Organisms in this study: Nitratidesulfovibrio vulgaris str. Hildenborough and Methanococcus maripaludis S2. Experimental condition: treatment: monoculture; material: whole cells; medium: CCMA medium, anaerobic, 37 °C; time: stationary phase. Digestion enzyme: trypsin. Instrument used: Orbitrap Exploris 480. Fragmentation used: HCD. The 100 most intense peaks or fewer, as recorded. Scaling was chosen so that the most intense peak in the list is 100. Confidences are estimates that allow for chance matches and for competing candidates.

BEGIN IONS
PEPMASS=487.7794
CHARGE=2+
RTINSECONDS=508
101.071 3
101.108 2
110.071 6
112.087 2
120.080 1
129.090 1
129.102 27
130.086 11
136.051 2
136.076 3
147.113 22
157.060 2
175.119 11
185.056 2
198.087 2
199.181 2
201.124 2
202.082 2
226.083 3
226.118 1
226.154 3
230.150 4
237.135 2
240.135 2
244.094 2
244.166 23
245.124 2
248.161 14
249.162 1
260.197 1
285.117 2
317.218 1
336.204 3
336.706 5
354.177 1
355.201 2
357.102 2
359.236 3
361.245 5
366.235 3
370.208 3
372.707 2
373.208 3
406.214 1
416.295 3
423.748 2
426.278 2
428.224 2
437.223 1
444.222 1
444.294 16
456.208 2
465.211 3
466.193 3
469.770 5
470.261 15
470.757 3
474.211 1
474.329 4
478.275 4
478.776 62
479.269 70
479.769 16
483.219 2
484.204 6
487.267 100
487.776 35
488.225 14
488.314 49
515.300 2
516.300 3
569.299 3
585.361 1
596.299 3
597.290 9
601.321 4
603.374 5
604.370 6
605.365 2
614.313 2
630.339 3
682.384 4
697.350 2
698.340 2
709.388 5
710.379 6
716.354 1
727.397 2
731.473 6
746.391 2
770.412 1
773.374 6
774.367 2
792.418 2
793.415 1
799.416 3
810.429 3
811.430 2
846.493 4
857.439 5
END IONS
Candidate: QDKEILTK
Est. probability: 99%
Elemental formula: C42H75N11O15; Mass error: -0.2 ppm; Explained intensity: 48%; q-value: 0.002
Assignments: 101.071 = a(1), 101.108 = immonium K, 129.102 = y(1)-H2O, 130.086 = y(1)-NH3, 147.113 = y(1), 226.083 = b(2)-H2O, 230.150 = y(2)-H2O, 244.094 = b(2), 248.161 = y(2), 249.162 = y(2) 13C, 354.177 = b(3)-H2O, 355.201 = b(6)-H2O++, 361.245 = y(3), 366.235 = y(6)++, 406.214 = b(7)-NH3++, 423.748 = y(7)++, 474.329 = y(4), 478.776 = parent-H2O++, 479.269 = parent-NH3++, 479.769 = parent-NH3++ 13C, 483.219 = b(4)-H2O, 484.204 = b(4)-NH3, 487.776 = parent++, 585.361 = y(5)-H2O, 596.299 = b(5)-H2O, 597.290 = b(5)-NH3, 603.374 = y(5), 614.313 = b(5), 709.388 = b(6)-H2O, 710.379 = b(6)-NH3, 727.397 = b(6), 731.473 = y(6), 810.429 = b(7)-H2O, 811.430 = b(7)-H2O 13C, 846.493 = y(7)